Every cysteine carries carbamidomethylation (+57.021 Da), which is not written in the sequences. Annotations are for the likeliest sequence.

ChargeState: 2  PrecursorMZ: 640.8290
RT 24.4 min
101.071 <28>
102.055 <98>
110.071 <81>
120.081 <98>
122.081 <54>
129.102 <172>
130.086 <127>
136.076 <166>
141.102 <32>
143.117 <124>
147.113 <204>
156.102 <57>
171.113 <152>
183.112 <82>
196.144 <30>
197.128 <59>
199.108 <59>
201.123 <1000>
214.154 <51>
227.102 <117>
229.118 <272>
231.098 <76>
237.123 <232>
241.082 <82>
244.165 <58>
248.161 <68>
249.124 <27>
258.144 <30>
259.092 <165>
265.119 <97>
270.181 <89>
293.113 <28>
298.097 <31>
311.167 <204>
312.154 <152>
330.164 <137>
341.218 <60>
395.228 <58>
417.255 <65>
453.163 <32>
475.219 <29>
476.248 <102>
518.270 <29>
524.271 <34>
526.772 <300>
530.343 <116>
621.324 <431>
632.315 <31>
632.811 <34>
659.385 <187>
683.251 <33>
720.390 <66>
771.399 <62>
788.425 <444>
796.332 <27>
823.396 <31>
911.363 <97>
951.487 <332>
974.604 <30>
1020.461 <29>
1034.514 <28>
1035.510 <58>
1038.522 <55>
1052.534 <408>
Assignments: 147.113 [y1]; 417.255 [y3]; 530.343 [y4]; 659.385 [y5]; 788.425 [y6]; 951.487 [y7]; 476.248 [y7^2+]; 1052.534 [y8]; 526.772 [y8^2+]; 229.118 [b2]; 330.164 [b3]; 129.102 [y1-H2O]; 130.086 [y1-NH3]; 771.399 [y6-NH3]; 1035.510 [y8-NH3]; 312.154 [b3-H2O]; 475.219 [b4-H2O]; 201.123 [a2]; 632.315 [prec-NH3^2+]; 231.098 [internal-EE-CO]; 237.123 [internal-TY-CO]; 241.082 [internal-EE-H2O]; 259.092 [internal-EE]; 265.119 [internal-TY]; 293.113 [internal-YE]; 102.055 [imm(E)]; 136.076 [imm(Y)]; 632.811 [prec-NH3^2+ isotope]
Hits:
#1 N[+0.9840]ITYEELRNK | 99%
PTMs: deamidation on N1
Protein: OCIA domain-containing protein 1 (OCIAD1, Q9NX40)
Protein positions: 196-205

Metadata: In terms of species, the sample is from Homo sapiens. Sample conditions: method: Q Exactive, LC-MS/MS. The proteins had been digested by trypsin. The fragments were produced by HCD.